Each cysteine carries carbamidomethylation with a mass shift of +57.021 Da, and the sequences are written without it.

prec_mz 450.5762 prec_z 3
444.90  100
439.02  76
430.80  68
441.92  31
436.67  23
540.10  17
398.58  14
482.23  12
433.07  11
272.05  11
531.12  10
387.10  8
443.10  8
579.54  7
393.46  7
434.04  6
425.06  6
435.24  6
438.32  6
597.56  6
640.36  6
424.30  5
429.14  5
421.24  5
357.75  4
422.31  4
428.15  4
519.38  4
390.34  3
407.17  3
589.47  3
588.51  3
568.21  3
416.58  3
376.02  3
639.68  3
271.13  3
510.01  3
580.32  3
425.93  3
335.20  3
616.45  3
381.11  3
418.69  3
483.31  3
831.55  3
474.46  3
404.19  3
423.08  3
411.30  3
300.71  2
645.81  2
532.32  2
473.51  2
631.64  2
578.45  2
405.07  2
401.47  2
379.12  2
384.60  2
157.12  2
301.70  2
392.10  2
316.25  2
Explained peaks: [(272.05, "y2 or b2"), (387.10, "b3"), (398.58, "y10+++"), (404.19, "y7++"), (428.15, "y3"), (444.90, "precursor-H2O+++"), (482.23, "y8++"), (540.10, "y9++ or b9++")]
What it could be: {"RDDRGPPQRPR": 0.99}
Formula: C54H92N24O17
Calculated monoisotopic mass: 1348.7072 Da
Precursor mass error: -0.3 ppm
Intensity explained: 30%
Source protein: Eukaryotic translation initiation factor 4B (Eif4b, Q8BGD9)
Protein's organism: Mus musculus
Observed mass: 1348.707 Da

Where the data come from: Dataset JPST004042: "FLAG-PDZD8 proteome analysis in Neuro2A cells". The biological material was derived from Mus musculus. Enzymatic digestion was performed using trypsin. Acquisition was done on LTQ Orbitrap. Low-resolution MS/MS; allow 0.5 m/z on fragment masses.